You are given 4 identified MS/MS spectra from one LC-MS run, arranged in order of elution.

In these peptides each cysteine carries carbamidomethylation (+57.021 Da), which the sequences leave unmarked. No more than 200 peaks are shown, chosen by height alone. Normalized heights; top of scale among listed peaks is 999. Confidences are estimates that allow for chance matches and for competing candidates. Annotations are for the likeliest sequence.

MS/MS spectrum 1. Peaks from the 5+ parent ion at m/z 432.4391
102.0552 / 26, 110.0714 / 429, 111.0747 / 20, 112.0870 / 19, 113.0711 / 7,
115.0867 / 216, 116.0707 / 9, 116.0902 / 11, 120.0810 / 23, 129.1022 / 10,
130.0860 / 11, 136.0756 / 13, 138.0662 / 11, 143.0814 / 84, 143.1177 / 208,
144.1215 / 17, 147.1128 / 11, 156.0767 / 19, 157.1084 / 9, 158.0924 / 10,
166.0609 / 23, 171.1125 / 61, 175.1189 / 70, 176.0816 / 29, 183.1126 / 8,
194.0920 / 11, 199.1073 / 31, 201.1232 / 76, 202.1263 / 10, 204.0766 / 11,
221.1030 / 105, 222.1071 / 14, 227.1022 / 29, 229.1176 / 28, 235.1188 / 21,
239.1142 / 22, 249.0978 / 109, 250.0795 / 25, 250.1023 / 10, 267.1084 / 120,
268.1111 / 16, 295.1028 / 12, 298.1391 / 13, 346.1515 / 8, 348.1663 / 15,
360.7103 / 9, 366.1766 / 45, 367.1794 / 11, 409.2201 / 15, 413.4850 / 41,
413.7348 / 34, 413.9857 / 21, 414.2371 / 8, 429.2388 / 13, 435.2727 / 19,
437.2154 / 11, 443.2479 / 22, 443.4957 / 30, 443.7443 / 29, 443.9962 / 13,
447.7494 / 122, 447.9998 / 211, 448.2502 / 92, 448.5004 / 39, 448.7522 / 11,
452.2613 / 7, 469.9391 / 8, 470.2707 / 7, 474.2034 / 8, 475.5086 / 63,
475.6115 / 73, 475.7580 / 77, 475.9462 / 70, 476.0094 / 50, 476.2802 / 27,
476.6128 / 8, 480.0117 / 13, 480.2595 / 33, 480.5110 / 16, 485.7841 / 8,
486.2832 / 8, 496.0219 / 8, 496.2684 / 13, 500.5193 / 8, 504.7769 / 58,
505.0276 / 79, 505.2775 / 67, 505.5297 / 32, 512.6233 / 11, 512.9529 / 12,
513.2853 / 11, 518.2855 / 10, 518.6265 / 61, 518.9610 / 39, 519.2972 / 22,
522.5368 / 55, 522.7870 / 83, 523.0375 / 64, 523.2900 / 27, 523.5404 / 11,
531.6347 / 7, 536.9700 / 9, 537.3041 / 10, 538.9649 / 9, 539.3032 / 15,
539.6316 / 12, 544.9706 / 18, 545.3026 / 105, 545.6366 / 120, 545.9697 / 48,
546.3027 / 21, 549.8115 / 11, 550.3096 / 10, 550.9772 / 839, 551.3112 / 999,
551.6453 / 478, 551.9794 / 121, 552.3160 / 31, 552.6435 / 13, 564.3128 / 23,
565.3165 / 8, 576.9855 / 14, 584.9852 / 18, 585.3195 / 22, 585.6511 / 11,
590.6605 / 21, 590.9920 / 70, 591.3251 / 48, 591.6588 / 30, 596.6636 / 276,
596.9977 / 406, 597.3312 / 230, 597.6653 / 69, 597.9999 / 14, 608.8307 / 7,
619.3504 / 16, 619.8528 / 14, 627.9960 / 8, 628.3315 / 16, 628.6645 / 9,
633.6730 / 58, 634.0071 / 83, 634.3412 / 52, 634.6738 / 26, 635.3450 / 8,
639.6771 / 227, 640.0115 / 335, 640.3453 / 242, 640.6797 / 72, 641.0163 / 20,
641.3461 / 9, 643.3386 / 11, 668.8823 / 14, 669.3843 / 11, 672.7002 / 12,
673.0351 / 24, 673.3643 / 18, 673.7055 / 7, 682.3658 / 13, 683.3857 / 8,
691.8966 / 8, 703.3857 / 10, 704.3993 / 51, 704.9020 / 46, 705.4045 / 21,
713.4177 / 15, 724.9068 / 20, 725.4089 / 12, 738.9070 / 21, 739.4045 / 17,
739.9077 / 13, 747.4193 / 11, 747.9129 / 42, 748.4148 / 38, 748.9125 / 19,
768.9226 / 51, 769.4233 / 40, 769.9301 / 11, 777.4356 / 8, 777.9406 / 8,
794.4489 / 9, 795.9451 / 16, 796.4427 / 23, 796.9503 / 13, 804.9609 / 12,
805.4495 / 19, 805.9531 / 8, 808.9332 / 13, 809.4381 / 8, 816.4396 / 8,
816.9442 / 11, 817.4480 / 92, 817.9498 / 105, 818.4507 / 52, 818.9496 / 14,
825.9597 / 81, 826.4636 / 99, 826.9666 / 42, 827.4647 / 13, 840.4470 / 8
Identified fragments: {"175.12": "y1 +R", "435.27": "y3 +FL", "564.31": "y4 +E", "360.71": "y5++ +R", "429.24": "y6++ +H", "485.78": "y7++ +L", "549.81": "y8++ +Q", "475.61": "y11+++ +AVR", "777.44": "y12++ +E", "518.63": "y12+++", "825.96": "y13++ +P", "550.98": "y13+++", "596.66": "y14+++ +H", "639.68": "y15+++ +E", "672.70": "y16+++ +V", "143.08": "b2 +AA", "480.26": "b13+++", "157.11": "y1-H2O", "158.09": "y1-NH3", "546.30": "y4-H2O", "703.39": "y5-NH3", "840.45": "y6-NH3", "619.35": "y9-NH3++", "668.88": "y10-NH3++", "704.40": "y11-NH3++", "768.92": "y12-NH3++", "817.45": "y13-NH3++", "115.09": "a2", "298.14": "int PEA", "348.17": "int VEH-H2O", "366.18": "int VEH", "437.22": "int AVEH", "102.06": "immonium E", "110.07": "immonium H", "112.09": "immonium R-NH3", "120.08": "immonium F", "111.07": "immonium H M+1", "116.09": "a2 M+1", "367.18": "int VEH M+1", "475.95": "y11+++ M+1", "476.28": "y11+++ M+2", "476.61": "y11+++ M+3", "486.28": "y7++ M+1", "518.96": "y12+++ M+1", "519.30": "y12+++ M+2", "550.31": "y8++ M+1", "551.31": "y13+++ M+1", "551.65": "y13+++ M+2", "551.98": "y13+++ M+3", "565.32": "y4 M+1", "597.00": "y14+++ M+1", "597.33": "y14+++ M+2", "597.67": "y14+++ M+3", "619.85": "y9-NH3++ M+1", "640.01": "y15+++ M+1", "640.35": "y15+++ M+2", "640.68": "y15+++ M+3", "669.38": "y10-NH3++ M+1", "673.04": "y16+++ M+1", "673.36": "y16+++ M+2", "704.90": "y11-NH3++ M+1", "705.40": "y11-NH3++ M+2", "769.42": "y12-NH3++ M+1", "769.93": "y12-NH3++ M+2", "777.94": "y12++ M+1", "817.95": "y13-NH3++ M+1", "818.45": "y13-NH3++ M+2", "818.95": "y13-NH3++ M+3", "826.46": "y13++ M+1", "826.97": "y13++ M+2", "827.46": "y13++ M+3"}
Candidate: AAVEHPEAVRQLHREFLR
Certainty: high

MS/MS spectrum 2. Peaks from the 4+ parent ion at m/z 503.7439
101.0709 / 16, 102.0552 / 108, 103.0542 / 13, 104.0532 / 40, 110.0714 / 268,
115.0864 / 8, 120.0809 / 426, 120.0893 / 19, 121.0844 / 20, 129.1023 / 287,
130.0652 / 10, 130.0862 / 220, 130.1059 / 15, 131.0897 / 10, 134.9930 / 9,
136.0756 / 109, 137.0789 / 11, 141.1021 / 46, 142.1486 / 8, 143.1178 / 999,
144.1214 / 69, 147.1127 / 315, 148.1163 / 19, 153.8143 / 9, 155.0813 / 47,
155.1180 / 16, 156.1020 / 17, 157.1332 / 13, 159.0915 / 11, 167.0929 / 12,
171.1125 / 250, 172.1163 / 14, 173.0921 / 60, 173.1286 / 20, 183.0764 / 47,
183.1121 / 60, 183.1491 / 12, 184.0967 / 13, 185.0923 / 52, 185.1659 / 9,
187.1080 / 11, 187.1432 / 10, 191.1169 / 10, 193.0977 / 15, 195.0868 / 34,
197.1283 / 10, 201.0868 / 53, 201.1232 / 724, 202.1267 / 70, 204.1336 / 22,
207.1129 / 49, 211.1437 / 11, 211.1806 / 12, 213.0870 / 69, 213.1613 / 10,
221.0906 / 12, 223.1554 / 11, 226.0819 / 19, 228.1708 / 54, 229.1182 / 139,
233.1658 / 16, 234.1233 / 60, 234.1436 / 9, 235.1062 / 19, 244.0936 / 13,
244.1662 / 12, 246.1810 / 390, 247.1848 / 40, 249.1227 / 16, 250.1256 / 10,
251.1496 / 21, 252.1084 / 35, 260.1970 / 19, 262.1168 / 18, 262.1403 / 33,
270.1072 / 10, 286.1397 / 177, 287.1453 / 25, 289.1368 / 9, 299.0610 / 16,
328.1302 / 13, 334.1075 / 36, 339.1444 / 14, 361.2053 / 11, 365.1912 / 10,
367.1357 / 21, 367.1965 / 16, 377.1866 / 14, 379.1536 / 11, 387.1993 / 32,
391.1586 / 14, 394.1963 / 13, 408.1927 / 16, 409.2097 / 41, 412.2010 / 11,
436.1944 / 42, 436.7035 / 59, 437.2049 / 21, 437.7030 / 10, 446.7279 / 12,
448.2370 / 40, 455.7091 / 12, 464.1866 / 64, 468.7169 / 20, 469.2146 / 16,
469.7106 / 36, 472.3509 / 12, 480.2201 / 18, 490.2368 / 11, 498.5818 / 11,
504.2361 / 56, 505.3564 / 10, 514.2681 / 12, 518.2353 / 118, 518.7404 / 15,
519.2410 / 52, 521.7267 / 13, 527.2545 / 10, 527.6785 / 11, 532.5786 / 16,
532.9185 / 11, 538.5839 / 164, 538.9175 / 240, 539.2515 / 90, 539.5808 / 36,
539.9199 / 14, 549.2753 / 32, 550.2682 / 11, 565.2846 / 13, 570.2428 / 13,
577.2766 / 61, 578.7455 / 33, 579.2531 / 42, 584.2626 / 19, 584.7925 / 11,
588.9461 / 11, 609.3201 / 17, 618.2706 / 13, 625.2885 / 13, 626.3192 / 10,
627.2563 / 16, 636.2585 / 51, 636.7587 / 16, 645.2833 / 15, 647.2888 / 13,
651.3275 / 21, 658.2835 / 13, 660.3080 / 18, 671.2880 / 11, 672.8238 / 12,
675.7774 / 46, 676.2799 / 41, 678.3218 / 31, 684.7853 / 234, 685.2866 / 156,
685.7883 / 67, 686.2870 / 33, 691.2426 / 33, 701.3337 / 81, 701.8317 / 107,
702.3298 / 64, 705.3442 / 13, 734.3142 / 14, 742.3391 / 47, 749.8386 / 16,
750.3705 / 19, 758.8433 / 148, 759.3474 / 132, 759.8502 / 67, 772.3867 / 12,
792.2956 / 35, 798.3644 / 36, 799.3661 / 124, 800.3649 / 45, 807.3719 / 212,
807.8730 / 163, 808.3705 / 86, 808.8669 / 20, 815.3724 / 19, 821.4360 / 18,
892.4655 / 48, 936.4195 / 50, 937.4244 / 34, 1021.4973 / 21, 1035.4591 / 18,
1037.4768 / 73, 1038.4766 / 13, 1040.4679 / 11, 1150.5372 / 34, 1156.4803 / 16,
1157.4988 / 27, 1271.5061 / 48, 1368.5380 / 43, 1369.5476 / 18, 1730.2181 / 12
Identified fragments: {"147.11": "y1 +K", "246.18": "y2 +V", "361.21": "y3 +D", "448.24": "y4 +S", "742.34": "y6 +YM", "799.37": "y7 +G", "936.42": "y8 +H", "468.72": "y8++", "1037.48": "y9 +T", "672.82": "y12++ +GHL", "701.33": "y13++ +G", "758.84": "y14++ +D", "807.37": "y15++ +P", "538.58": "y15+++", "171.11": "b2 +GL", "286.14": "b3 +D", "129.10": "y1-H2O", "130.09": "y1-NH3", "228.17": "y2-H2O", "749.84": "y14-H2O++", "798.36": "y15-H2O++", "143.12": "a2", "167.09": "int GH-CO", "183.15": "int LP-CO", "185.09": "int PD-CO", "193.10": "int GY-CO", "195.09": "int GH", "201.12": "int LD-CO", "211.14": "int LP", "213.09": "int PD", "221.09": "int GY", "223.16": "int HL-CO", "229.12": "int LD", "251.15": "int HL", "252.11": "int GGH", "270.11": "int PDG", "334.11": "int MSD", "365.19": "int GGHL", "367.14": "int DGGH", "464.19": "int PDGGH", "577.28": "int PDGGHL", "104.05": "immonium M", "110.07": "immonium H", "136.08": "immonium Y", "130.11": "y1-H2O M+1", "131.09": "y1-NH3 M+1", "137.08": "immonium Y M+1", "144.12": "a2 M+1", "148.12": "y1 M+1", "172.12": "b2 M+1", "202.13": "int LD-CO M+1", "247.18": "y2 M+1", "287.15": "b3 M+1", "469.21": "y8++ M+1", "538.92": "y15+++ M+1", "539.25": "y15+++ M+2", "539.58": "y15+++ M+3", "701.83": "y13++ M+1", "702.33": "y13++ M+2", "759.35": "y14++ M+1", "759.85": "y14++ M+2", "800.36": "y7 M+1", "807.87": "y15++ M+1", "808.37": "y15++ M+2", "808.87": "y15++ M+3", "937.42": "y8 M+1", "1038.48": "y9 M+1"}
Candidate: GLDLPDGGHLTHGYMSDVK
Certainty: high

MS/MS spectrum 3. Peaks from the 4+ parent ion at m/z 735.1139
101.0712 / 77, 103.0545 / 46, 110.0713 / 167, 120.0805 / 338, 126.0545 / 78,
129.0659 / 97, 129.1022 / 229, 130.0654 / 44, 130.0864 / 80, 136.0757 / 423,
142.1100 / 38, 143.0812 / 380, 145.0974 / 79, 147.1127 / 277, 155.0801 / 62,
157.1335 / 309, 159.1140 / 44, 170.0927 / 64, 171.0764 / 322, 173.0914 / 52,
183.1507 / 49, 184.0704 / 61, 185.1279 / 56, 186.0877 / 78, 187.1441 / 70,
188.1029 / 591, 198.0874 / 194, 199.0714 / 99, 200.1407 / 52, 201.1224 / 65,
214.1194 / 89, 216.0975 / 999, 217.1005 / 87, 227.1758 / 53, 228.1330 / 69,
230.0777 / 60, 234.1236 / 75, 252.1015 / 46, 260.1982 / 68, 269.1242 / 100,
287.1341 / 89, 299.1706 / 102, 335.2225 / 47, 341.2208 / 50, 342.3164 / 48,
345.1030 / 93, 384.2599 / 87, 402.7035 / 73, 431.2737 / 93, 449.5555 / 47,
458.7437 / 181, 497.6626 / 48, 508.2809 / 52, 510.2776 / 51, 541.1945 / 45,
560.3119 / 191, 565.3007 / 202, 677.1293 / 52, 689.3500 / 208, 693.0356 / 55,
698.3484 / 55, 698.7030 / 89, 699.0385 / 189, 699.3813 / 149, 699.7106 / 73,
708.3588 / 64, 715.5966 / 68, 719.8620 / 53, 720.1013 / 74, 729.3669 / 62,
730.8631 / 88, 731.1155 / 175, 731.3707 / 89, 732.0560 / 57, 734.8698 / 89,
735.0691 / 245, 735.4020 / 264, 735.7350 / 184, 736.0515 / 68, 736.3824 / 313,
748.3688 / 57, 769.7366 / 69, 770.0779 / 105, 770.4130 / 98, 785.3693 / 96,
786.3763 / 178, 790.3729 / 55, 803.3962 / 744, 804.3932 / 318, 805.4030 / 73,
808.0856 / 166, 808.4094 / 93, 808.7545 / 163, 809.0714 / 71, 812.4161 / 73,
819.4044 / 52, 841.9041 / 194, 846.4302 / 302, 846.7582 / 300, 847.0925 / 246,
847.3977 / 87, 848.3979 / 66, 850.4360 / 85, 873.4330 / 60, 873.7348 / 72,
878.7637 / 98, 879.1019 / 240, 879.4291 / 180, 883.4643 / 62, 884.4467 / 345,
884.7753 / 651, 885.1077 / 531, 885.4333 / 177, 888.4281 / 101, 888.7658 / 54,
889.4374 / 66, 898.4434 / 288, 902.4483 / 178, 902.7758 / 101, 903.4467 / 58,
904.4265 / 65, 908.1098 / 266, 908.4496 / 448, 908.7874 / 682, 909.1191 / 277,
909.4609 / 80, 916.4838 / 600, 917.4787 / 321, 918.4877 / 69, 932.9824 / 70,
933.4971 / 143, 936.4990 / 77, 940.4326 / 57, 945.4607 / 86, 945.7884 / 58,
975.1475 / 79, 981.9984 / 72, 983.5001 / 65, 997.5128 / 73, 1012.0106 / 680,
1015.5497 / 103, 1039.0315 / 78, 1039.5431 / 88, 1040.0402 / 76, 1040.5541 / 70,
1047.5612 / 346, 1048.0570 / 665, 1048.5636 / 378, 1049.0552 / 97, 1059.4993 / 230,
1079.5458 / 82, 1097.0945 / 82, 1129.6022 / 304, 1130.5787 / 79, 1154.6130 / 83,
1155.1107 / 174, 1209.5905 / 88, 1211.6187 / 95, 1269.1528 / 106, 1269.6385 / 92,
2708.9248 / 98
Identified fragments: {"147.11": "y1 +K", "431.27": "y3 +QR", "560.31": "y4 +E", "689.35": "y5 +E", "803.40": "y6 +N", "916.48": "y7 +L", "458.74": "y7++", "1015.55": "y8 +V", "508.28": "y8++", "1129.60": "y9 +N", "565.30": "y9++", "883.46": "y14++", "1047.56": "y17++ +TQV", "698.70": "y17+++", "1097.09": "y18++ +V", "769.74": "y19+++ +N", "1211.62": "y20++ +D", "808.09": "y20+++", "1269.15": "y21++ +D", "846.43": "y21+++", "884.45": "y22+++ +N", "908.11": "y23+++ +A", "216.10": "b2 +NT", "287.13": "b3 +A", "129.10": "y1-H2O", "130.09": "y1-NH3", "786.38": "y6-NH3", "1039.03": "y17-NH3++", "198.09": "b2-H2O", "199.07": "b2-NH3", "269.12": "b3-H2O", "1059.50": "b19-NH3++", "188.10": "a2", "730.86": "parent-NH3++++", "145.10": "int TA-CO", "155.08": "int TA-H2O", "173.09": "int TA", "186.09": "int AN", "200.14": "int QV-CO", "201.12": "int VT", "214.12": "int NV", "228.13": "int QV", "230.08": "int ND", "345.10": "int NDD", "101.07": "immonium Q", "120.08": "immonium F", "136.08": "immonium Y", "217.10": "b2 M+1", "699.04": "y17+++ M+1", "731.12": "parent-NH3++++ M+1", "731.37": "parent-NH3++++ M+2", "770.08": "y19+++ M+1", "770.41": "y19+++ M+2", "804.39": "y6 M+1", "805.40": "y6 M+2", "846.76": "y21+++ M+1", "847.09": "y21+++ M+2", "884.78": "y22+++ M+1", "885.11": "y22+++ M+2", "908.45": "y23+++ M+1", "908.79": "y23+++ M+2", "909.12": "y23+++ M+3", "1048.06": "y17++ M+1", "1048.56": "y17++ M+2"}
Candidate: NTANDDNVTQVRAFYVNVLNEEQRK
Certainty: high

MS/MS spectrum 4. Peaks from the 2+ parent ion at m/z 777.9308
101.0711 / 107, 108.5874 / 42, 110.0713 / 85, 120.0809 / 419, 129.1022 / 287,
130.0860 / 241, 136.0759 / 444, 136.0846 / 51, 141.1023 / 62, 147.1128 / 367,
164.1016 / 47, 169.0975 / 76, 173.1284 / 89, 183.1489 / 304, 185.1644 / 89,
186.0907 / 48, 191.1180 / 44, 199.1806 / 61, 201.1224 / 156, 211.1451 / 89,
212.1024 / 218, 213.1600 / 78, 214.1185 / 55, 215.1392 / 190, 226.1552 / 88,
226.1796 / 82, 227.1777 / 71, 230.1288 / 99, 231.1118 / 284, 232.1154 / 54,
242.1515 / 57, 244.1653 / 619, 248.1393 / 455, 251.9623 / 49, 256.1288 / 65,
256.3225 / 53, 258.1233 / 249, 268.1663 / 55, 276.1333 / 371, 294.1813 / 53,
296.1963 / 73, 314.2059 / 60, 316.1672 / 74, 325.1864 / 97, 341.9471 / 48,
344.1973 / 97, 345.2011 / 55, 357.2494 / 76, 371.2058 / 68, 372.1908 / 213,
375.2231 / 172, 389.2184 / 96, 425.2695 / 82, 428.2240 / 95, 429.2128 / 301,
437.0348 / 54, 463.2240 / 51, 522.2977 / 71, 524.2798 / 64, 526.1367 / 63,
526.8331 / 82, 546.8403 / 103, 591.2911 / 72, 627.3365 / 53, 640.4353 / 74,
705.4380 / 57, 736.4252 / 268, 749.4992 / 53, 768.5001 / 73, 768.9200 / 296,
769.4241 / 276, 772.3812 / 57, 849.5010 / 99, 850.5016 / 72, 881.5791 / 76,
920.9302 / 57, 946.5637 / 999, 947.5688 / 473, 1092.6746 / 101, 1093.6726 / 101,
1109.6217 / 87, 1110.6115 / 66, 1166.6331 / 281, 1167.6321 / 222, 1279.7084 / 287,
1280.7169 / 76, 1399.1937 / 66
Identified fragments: {"147.11": "y1 +K", "375.22": "y3 +VE", "522.30": "y4 +F", "736.43": "y6 +TL", "849.50": "y7 +I", "946.56": "y8 +P", "1109.62": "y9 +Y", "1166.63": "y10 +G", "276.13": "b2 +QF", "389.22": "b3 +I", "1279.71": "b11", "129.10": "y1-H2O", "130.09": "y1-NH3", "258.12": "b2-H2O", "371.21": "b3-H2O", "372.19": "b3-NH3", "428.22": "b4-H2O", "429.21": "b4-NH3", "591.29": "b5-H2O", "101.07": "a1", "248.14": "a2", "768.92": "parent-H2O++", "183.15": "int PI-CO", "211.15": "int PI", "215.14": "int IT", "120.08": "immonium F", "136.08": "immonium Y", "769.42": "parent-H2O++ M+1", "850.50": "y7 M+1", "947.57": "y8 M+1", "1167.63": "y10 M+1", "1280.72": "b11 M+1"}
Candidate: QFIGYPITLFVEK
Certainty: high

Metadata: The sample was sourced from Homo sapiens. Dissociation method: HCD.